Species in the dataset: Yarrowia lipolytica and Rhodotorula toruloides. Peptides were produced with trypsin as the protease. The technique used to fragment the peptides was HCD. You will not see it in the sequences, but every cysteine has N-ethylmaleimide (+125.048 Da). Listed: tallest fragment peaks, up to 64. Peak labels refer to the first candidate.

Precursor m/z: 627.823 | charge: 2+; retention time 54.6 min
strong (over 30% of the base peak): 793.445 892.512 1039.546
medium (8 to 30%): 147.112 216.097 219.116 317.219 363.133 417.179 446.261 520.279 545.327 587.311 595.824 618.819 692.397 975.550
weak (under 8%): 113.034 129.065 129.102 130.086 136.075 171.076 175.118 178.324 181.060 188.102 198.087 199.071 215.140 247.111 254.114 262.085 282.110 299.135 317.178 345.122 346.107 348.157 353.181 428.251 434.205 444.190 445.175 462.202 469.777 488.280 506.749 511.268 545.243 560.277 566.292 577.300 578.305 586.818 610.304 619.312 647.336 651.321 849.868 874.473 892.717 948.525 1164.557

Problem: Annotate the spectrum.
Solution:
mz,ion
147.112,y1
317.219,y3
446.261,y4
545.327,y5
692.397,y6
793.445,y7
892.512,y8
1039.546,y9
520.279,y9^2
577.300,y10^2
216.097,b2
363.133,b3
462.202,b4
129.102,y1-H2O
130.086,y1-NH3
428.251,y4-H2O
975.550,y9-CH4SO
488.280,y9-CH4SO^2
511.268,y9-H2O^2
198.087,b2-H2O
199.071,b2-NH3
299.135,b3-CH4SO
345.122,b3-H2O
346.107,b3-NH3
444.190,b4-H2O
445.175,b4-NH3
545.243,b5-H2O
188.102,a2
434.205,a4
595.824,prec-CH4SO^2
618.819,prec-H2O^2
619.312,prec-NH3^2
219.116,internal-M[+15.9949]V-CO
247.111,internal-M[+15.9949]V
262.085,internal-NM[+15.9949]
348.157,internal-M[+15.9949]VT

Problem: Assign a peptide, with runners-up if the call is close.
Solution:
* TNM[+15.9949]VTFVEGLK [99%]

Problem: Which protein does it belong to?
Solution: Eukaryotic translation initiation factor 3 subunit E (FGENESH: predicted gene_5.312, A0A0K3CI66, Rhodotorula toruloides), residues 847 to 857; number of other genes with the same peptide: 1.

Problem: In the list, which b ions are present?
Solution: b2, b3 and b4.